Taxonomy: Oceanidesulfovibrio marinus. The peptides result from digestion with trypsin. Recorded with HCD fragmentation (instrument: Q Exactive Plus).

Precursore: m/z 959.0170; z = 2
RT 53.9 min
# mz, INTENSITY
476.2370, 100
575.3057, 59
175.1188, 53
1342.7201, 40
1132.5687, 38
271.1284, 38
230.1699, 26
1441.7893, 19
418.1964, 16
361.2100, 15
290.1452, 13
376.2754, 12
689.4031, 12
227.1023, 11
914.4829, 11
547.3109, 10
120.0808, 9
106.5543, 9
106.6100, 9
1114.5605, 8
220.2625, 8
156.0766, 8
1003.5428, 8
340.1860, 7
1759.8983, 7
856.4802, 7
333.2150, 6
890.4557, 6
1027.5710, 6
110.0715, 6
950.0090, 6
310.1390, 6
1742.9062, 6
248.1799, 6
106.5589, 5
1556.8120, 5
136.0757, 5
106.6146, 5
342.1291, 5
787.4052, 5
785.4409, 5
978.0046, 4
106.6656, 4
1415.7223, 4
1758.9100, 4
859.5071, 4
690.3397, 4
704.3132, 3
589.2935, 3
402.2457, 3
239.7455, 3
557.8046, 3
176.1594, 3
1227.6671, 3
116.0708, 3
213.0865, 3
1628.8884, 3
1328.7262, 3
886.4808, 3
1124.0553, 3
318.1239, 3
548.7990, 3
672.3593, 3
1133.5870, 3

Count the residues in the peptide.
Number of residues: 15.

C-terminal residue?
It is arginine (R).

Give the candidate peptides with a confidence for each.
1. [TMT6plex]-MDVPIEISITGIEDR	99%

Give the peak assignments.
175.12: y1
290.15: y2
589.29: y5
690.34: y6
890.46: y8
1003.54: y9
1342.72: y12
1441.79: y13
1556.81: y14
361.21: b1
476.24: b2
575.31: b3
672.36: b4
785.44: b5
914.48: b6
1027.57: b7
1328.73: b10
1742.91: b14
333.22: a1
547.31: a3
950.01: precursor-H2O 2+
340.19: int(PIE)
230.17: cleaved tag

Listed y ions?
y1, y2, y5, y6, y8, y9, y12, y13 and y14.

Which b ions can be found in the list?
b1, b2, b3, b4, b5, b6, b7, b10 and b14.

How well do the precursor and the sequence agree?
The calculated value is m/z 959.0137, and the resulting error is +3.5 ppm.